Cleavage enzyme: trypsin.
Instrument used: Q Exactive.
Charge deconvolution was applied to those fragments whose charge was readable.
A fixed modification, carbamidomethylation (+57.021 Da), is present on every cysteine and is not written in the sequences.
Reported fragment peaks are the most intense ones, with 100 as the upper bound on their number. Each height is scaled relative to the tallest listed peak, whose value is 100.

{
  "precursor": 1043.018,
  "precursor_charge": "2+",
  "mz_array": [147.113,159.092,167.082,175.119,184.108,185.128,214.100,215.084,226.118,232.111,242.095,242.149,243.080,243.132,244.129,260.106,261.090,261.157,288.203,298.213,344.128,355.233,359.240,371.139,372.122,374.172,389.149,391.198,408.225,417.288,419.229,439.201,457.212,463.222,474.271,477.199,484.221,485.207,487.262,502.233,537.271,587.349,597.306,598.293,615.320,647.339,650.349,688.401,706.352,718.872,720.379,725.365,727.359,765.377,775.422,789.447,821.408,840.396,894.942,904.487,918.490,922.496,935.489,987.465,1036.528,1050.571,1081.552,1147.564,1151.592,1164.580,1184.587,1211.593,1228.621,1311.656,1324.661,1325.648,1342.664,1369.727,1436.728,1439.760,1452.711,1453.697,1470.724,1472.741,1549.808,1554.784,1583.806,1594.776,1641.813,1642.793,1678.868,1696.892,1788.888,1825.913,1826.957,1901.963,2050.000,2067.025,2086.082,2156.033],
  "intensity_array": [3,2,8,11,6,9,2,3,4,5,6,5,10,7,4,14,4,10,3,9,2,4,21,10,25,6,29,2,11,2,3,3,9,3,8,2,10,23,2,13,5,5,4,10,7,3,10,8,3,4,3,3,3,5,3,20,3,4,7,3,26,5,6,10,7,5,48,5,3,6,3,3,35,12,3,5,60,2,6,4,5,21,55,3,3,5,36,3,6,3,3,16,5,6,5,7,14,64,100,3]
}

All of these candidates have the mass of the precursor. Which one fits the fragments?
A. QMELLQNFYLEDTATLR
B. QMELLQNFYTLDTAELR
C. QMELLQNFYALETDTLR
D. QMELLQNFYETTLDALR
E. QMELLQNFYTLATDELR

D, i.e. QMELLQNFYETTLDALR.

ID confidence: 0.99
Peaks accounted for:
y1+	175.119
int(AL)	185.128
a2+	232.111
b2-H2O+	242.095
int(LQ)	242.149
b2-NH3+	243.080
int(EL)	243.132
b2+	260.106
int(ME)	261.090
y2+	288.203
int(LLQ)	355.233
y3+	359.240
b3-H2O+	371.139
b3-NH3+	372.122
int(MEL)	374.172
b3+	389.149
y4+	474.271
b4-H2O+	484.221
b4-NH3+	485.207
int(MELL)	487.262
b4+	502.233
y5+	587.349
b5-H2O+	597.306
b5-NH3+	598.293
b5+	615.320
y6+	688.401
b6-H2O+	725.365
y12-NH3++	727.359
y7+	789.447
b7-NH3+	840.396
y8+	918.490
b8-NH3+	987.465
y9+	1081.552
y10-NH3+	1211.593
y10+	1228.621
y11-H2O+	1324.661
y11-NH3+	1325.648
y11+	1342.664
y12-H2O+	1452.711
y12-NH3+	1453.697
y12+	1470.724
y13+	1583.806
y14-H2O+	1678.868
y14+	1696.892